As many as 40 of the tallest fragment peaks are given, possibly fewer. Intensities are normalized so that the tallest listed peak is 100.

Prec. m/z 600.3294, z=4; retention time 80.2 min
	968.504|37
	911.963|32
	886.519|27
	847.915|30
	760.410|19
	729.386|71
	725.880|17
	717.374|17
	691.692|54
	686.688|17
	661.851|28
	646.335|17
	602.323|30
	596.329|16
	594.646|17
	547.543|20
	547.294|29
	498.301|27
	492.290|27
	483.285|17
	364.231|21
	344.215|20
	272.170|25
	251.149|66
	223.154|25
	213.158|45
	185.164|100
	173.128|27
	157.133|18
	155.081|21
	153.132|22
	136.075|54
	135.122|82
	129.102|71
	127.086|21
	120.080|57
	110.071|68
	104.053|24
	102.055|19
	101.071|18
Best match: VILHLKEDQTEYLEERRVK, 0.90
Calculated monoisotopic mass: 2397.3016 Da
Matched intensity: 64%
Neutral mass: 2397.288 Da
Fragment ions: 344.215 is y5++, 661.851 is y10++, 725.880 is y11++, 847.915 is y13++, 911.963 is y14++, 968.504 is y15++, 691.692 is y16+++, 729.386 is y17+++, 547.294 is y17++++, 213.158 is b2, 129.102 is y1-H2O, 602.323 is y9-H2O++, 717.374 is y11-NH3++, 185.164 is a2, 223.154 is int. LH-CO, 251.149 is int. LH, 364.231 is int. ILH, 101.071 is Imm-Q, 102.055 is Imm-E, 110.071 is Imm-H, 136.075 is Imm-Y, 547.543 is y17++++ isotope

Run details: The sample originates from Homo sapiens. Proteins were cut into peptides with trypsin. The experiment used HCD for fragmentation.